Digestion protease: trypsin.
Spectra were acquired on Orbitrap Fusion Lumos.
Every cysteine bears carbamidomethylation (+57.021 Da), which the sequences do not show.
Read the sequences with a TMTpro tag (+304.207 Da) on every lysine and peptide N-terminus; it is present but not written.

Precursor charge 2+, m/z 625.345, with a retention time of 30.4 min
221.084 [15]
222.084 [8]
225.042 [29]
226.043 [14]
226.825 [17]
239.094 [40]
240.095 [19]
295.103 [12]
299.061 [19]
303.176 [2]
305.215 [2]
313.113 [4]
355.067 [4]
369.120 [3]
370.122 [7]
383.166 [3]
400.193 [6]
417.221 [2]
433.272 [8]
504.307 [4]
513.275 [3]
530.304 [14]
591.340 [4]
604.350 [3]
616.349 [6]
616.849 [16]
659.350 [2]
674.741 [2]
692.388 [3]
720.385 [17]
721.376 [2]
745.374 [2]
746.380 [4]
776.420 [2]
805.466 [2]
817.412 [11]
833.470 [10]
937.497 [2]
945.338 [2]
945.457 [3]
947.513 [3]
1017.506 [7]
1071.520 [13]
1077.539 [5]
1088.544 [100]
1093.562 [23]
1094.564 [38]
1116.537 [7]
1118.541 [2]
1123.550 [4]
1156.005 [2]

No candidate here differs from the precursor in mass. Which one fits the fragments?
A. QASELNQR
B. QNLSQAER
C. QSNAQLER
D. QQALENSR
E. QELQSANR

Option A, QASELNQR.

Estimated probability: 0.99
Peaks accounted for: 303.18 -> y2, 417.22 -> y3, 530.30 -> y4, 659.35 -> y5, 746.38 -> y6, 817.41 -> y7, 433.27 -> b1, 504.31 -> b2, 591.34 -> b3, 720.39 -> b4, 833.47 -> b5, 947.51 -> b6, 400.19 -> y3-NH3, 513.28 -> y4-NH3, 692.39 -> a4, 305.22 -> cleaved tag